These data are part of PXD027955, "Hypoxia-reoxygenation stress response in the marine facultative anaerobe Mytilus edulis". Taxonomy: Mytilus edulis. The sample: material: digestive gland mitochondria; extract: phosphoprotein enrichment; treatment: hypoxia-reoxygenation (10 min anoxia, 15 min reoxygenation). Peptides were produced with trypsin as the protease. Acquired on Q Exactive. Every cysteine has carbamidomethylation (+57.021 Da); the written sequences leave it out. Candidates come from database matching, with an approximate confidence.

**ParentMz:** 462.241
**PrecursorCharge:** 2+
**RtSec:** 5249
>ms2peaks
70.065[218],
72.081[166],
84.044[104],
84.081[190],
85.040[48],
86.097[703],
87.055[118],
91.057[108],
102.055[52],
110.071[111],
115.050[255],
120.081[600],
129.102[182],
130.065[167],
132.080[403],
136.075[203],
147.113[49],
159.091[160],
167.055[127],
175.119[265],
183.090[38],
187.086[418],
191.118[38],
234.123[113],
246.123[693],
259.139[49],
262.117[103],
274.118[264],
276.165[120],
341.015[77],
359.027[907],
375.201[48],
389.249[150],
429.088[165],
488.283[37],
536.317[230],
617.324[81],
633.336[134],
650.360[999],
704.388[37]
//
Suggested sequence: SWNFLTR
Match confidence: near certain
Mods: none; Bond coverage: 5 of 6; Species: Mytilus edulis; Precursor neutral mass: 922.467 Da
Matched peaks: {"86.097": "immonium L/I", "87.055": "immonium N", "120.081": "immonium F", "159.091": "immonium W", "175.119": "y1", "234.123": "NF-CO internal", "246.123": "a2", "259.139": "y2-NH3", "262.117": "NF internal", "274.118": "b2", "276.165": "y2", "375.201": "NFL internal", "389.249": "y3", "536.317": "y4", "633.336": "y5-NH3", "650.360": "y5"}